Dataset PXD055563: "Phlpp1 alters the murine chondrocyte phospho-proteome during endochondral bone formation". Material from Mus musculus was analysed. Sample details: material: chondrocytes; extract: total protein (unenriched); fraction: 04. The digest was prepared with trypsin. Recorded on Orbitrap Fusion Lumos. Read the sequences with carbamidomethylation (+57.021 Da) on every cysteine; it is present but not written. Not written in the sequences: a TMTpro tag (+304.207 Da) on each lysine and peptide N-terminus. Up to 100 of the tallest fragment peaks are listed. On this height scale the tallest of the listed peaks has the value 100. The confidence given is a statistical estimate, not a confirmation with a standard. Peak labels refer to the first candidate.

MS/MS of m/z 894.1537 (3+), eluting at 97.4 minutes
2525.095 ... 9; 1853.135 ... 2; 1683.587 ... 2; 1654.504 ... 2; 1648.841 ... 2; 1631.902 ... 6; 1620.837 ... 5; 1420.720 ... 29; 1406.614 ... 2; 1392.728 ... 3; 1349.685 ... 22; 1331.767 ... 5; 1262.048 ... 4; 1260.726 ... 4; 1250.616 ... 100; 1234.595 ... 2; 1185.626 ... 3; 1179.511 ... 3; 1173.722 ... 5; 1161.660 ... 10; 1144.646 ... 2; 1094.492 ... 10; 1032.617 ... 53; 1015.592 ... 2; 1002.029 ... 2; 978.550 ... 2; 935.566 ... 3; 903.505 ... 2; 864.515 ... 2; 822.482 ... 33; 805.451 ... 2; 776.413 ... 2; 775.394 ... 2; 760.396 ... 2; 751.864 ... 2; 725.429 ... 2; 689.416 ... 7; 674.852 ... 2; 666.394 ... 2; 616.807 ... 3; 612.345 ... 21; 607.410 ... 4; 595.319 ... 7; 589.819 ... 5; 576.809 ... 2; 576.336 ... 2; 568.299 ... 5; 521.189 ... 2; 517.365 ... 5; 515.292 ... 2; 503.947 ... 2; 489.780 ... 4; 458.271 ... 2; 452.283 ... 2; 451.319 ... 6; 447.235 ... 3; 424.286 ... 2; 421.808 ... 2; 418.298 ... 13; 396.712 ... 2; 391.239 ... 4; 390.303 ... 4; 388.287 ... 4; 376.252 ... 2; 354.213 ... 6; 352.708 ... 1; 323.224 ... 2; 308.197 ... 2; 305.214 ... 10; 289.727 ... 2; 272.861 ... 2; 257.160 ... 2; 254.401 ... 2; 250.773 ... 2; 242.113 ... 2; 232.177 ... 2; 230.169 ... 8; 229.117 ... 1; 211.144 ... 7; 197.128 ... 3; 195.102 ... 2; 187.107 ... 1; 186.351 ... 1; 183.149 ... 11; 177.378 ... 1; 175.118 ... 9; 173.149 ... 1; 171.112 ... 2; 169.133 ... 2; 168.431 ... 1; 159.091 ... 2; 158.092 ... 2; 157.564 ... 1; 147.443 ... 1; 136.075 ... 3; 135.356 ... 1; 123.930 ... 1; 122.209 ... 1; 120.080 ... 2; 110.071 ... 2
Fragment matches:
1250.62: b8
1032.62: y10
822.48: y8
1420.72: b10
1349.69: b9
612.35: y6
183.15: int. PL-CO
1161.66: y11
305.21: cleaved tag
175.12: y1
595.32: y6-NH3
211.14: int. PL
354.21: y3-NH3
1620.84: a12
568.30: b7++
1331.77: y13
1260.73: y12
1392.73: a10
935.57: y9
197.13: int. PV
616.81: b8-H2O++
447.24: b5++
169.13: int. PV-CO
158.09: y1-NH3
725.43: y7
1015.59: y10-NH3
242.11: int. PGS
805.45: y8-NH3
515.29: y5
1648.84: b12
396.71: b4++
257.16: y2-NH3
308.20: int. PLP
760.40: b11++
458.27: y4
171.11: int. VA
775.39: b4-NH3
576.34: b2
229.12: int. VE
Putative peptide: RDSETIEDVAVEPLPLPGSPVR
Confidence: very strong, 99%
Mods: only the fixed ones
Formula: C111[13C]7H195N29[15N]2O39
Error: -0.4 ppm
Explained intensity: 68%
Bonds covered: 16 of 21
From protein: 40S small subunit processome assembly factor 1 (Fsaf1, Q8CIL4)
Position in protein: 49-70
Taxon: Mus musculus
Precursor neutral mass: 2679.439 Da
Order taken from the database: R1-D2, S3-E4, I6-E7, S19-V21